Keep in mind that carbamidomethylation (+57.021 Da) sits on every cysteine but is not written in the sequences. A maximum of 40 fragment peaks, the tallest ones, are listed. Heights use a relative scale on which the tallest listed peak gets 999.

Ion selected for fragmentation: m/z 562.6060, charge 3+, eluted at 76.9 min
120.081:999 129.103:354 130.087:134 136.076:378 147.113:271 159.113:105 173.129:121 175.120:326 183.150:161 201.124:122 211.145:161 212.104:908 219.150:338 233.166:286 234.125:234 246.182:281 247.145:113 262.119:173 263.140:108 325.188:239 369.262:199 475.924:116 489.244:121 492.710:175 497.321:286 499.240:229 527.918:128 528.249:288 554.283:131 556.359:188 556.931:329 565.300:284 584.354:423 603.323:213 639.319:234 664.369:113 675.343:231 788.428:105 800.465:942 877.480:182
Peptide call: NFILDQTNVSAAAQR plus a potassium ion in place of a proton (+37.956 Da), site not determined (30%)
Neutral mass: 1684.796 Da
Interpreted peaks: 175.12 (y(1)), 603.32 (y(6)), 262.12 (b(2)), 234.13 (a(2)), 556.93 (prec-NH3+++), 120.08 (immonium F)

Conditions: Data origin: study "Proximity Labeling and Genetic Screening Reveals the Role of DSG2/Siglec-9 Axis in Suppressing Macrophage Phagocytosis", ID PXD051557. The sample was prepared from Homo sapiens. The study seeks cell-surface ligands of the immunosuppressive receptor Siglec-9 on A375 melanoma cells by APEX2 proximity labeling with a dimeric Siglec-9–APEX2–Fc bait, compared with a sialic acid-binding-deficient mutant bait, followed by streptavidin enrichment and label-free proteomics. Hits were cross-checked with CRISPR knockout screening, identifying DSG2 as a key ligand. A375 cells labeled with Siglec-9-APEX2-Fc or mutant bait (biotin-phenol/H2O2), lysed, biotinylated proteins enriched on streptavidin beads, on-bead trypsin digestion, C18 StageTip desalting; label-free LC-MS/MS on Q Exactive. Experimental condition: strain: A375 melanoma cell line; material: cells; extract: streptavidin enrichment of biotinylated proteins. Proteins were subjected to digestion with trypsin. How were the spectra acquired? On Q Exactive, using HCD.